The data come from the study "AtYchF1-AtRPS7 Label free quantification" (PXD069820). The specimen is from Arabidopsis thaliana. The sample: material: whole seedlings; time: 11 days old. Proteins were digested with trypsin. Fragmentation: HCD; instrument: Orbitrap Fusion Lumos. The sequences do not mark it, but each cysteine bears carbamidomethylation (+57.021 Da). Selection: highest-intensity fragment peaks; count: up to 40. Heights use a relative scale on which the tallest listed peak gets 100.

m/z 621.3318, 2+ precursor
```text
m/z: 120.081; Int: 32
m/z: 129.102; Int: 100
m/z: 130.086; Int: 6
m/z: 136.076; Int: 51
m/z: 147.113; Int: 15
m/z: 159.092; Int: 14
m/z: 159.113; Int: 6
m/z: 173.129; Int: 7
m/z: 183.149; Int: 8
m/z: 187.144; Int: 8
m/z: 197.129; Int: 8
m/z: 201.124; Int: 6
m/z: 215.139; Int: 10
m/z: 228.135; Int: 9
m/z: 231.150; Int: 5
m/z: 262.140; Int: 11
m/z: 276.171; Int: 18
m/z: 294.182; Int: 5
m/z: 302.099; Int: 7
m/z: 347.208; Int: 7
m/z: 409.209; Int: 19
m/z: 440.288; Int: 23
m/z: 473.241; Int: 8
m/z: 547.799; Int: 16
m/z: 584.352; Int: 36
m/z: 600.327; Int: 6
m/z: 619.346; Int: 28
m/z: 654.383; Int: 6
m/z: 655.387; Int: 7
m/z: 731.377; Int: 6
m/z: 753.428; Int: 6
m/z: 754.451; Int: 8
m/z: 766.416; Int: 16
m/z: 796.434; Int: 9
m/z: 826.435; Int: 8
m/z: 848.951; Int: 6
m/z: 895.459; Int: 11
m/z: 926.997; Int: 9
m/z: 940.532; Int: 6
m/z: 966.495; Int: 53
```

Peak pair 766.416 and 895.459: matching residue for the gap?
Gap 129.043: glutamate (E), residue mass 129.043.

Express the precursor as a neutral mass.
The expression (m/z − 1.00728) × 2 evaluates to 1240.649 Da.

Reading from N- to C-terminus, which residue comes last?
It is lysine (K).

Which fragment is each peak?
imm. F at 120.08, y1-H2O at 129.10, y1-NH3 at 130.09, y1 at 147.11, y2 at 262.14, b2 at 276.17, b3 at 347.21, y3 at 409.21, internal PIFD at 473.24, y9²⁺ at 547.80, y5 at 619.35, y6 at 766.42, y7 at 895.46, y8 at 966.50

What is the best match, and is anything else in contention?
FKAEFPIFDK
Confidence: 0.99
Close rivals: none close

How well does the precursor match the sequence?
Calculated m/z: 621.3319; error: -0.1 ppm.